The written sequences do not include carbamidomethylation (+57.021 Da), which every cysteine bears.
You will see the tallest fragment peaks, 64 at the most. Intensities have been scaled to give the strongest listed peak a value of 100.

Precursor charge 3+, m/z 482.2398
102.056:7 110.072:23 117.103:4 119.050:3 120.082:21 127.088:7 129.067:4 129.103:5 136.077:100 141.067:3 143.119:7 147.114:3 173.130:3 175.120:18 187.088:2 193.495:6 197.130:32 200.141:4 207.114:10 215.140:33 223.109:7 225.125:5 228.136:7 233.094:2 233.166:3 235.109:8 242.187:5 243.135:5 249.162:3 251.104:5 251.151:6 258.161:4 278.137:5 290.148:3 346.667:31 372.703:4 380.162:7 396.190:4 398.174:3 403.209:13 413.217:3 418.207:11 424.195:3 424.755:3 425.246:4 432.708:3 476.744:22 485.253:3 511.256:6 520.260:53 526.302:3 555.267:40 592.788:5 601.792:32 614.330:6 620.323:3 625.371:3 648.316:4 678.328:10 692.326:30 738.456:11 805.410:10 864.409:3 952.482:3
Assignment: ELYSFLHHQN(deam)R
ID confidence: 95%
Runners-up: -
Mods: deamidation on N10; Elemental formula: C65H93N19O19; Calculated monoisotopic mass: 1443.6895 Da; Precursor mass error: +5.6 ppm; Intensity explained: 76%; Stretches of unproven order: E1-L2
Fragment annotation: {"175.120": "y1 +R", "290.148": "y2 +N(deam)", "418.207": "y3 +Q", "555.267": "y4 +H", "278.137": "y4++", "692.326": "y5 +H", "346.667": "y5++", "805.410": "y6 +L", "403.209": "y6++", "952.482": "y7 +F", "476.744": "y7++", "520.260": "y8++ +S", "601.792": "y9++ +Y", "243.135": "b2 +EL", "511.256": "y8-H2O++", "592.788": "y9-H2O++", "225.125": "b2-H2O", "102.056": "a1", "215.140": "a2", "207.114": "int(SF-CO)", "223.109": "int(YS-CO)", "233.094": "int(YS-H2O)", "235.109": "int(SF)", "251.104": "int(YS)", "251.151": "int(LH)", "380.162": "int(YSF-H2O)", "398.174": "int(YSF)", "485.253": "int(SFLH)", "110.072": "imm H", "120.082": "imm F", "136.077": "imm Y"}

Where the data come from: The sample was prepared from Homo sapiens. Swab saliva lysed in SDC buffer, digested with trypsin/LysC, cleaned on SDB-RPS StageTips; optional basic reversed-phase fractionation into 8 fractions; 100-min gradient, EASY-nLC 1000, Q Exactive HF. Experimental condition: material: saliva; clinical group: healthy; fraction: 5. Enzyme used for proteolysis: trypsin. Spectra were acquired by HCD fragmentation.